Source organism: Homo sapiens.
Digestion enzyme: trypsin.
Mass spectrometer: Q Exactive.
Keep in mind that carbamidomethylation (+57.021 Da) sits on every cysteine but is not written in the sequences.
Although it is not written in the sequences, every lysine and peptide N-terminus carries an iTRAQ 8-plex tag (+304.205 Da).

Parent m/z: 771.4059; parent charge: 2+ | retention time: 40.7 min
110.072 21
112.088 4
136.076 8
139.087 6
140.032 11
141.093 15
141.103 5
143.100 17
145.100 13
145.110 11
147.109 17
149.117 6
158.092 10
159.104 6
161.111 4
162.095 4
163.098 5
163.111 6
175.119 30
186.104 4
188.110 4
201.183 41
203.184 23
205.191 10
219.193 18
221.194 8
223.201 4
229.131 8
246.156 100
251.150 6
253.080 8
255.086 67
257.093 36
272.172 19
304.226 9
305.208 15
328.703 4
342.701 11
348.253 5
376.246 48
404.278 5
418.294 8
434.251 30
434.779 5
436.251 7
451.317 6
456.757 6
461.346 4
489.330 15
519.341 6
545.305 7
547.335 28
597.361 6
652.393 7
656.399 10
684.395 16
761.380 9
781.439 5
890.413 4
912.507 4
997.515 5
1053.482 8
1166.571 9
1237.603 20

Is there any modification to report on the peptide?
No reportable modification.

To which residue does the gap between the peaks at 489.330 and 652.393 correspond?
That is a gap of 163.063, so it matches tyrosine (Y) (residue mass 163.063).

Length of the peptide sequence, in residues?
Length: 11 residues.

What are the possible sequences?
ALYESELADAR (confidence 0.99)

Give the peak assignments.
  112.09 imm R-NH3
  136.08 imm Y
  158.09 y1-NH3
  175.12 y1
  229.13 y2-NH3
  246.16 y2
  348.25 a1
  376.25 b1
  461.35 a2
  489.33 b2
  545.31 y5
  652.39 b3
  761.38 y7
  781.44 b4
  890.41 y8
  997.52 b6
  1053.48 y9
  1166.57 y10

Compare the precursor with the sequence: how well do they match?
m/z calculated: 771.4093. Resulting error: -4.4 ppm.

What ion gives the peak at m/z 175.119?
m/z 175.119 is due to y1, that is, the last residue (R), charge 1+.

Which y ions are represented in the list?
y1, y2, y5, y7, y8, y9 and y10.